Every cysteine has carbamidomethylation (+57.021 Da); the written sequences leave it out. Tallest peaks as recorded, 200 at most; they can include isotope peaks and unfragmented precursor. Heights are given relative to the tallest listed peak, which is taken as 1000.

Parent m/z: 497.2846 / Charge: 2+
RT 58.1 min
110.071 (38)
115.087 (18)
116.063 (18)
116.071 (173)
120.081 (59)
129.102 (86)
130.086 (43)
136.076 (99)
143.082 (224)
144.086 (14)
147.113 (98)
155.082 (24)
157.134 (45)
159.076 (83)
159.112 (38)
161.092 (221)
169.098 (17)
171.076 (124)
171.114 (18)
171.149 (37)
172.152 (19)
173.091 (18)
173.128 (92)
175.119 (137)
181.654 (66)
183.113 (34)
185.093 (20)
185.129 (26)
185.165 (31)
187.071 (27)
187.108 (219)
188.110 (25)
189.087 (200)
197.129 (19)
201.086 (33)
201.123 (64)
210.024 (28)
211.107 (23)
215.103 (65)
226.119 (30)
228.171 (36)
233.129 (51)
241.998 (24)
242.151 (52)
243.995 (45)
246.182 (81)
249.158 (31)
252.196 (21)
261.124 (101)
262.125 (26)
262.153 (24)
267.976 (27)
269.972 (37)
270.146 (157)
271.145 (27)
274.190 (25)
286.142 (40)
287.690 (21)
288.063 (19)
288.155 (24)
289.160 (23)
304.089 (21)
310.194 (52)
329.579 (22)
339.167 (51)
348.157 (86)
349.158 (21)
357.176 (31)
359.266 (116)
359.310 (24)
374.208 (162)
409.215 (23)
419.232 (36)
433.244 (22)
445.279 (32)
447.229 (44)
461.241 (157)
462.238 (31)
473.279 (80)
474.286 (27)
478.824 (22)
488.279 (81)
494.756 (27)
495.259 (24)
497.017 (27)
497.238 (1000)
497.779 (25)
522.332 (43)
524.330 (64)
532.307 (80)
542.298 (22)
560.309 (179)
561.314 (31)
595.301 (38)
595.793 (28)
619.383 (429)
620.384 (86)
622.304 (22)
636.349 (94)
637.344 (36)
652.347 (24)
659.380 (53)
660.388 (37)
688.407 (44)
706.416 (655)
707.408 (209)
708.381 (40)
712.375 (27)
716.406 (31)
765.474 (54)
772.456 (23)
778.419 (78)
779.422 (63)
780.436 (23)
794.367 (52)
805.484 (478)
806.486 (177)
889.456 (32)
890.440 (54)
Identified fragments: y1 +K at 147.113, y2 +V at 246.182, y3 +L at 359.266, y4 +Y at 522.332, y5 +P at 619.383, y5++ at 310.194, y6 +S at 706.416, y7 +V at 805.484, b2 +ST at 189.087, b3 +V at 288.155, y1-H2O at 129.102, y1-NH3 at 130.086, y2-H2O at 228.171, y6-H2O at 688.407, b2-H2O at 171.076, b3-H2O at 270.146, b4-H2O at 357.176, a2 at 161.092, parent-H2O++ at 488.279, internal-VS-CO at 159.112, internal-VS-H2O at 169.098, internal-TV-CO at 173.128, internal-TV-H2O at 183.113, internal-SP at 185.093, internal-VS at 187.108, internal-TV at 201.123, internal-PY-CO at 233.129, internal-PY at 261.124, internal-SPY at 348.157, internal-PYL at 374.208, internal-SPYL at 461.241, internal-PYLV at 473.279, imm Y at 136.076, internal-VS isotope at 188.110, internal-PY isotope at 262.125, internal-SPY isotope at 349.158, internal-PYLV isotope at 474.286, y5 isotope at 620.384, y7 isotope at 806.486
Candidate peptides: {"STVSPYLVK": "high, 99%"}
Calculated mass: 992.5542 Da; Mass error: +0.4 ppm; Explained intensity: 50%; Cleavages seen: 7 of 8; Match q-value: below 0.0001

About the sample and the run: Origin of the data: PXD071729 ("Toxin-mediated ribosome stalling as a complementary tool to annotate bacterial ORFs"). Source organism: Mycobacterium tuberculosis H37Rv. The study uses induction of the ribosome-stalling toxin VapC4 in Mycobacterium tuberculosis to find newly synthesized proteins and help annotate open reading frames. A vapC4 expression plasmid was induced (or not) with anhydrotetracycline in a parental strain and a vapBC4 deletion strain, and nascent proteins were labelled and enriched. Digestion protease: trypsin. Acquisition instrument: Orbitrap Eclipse.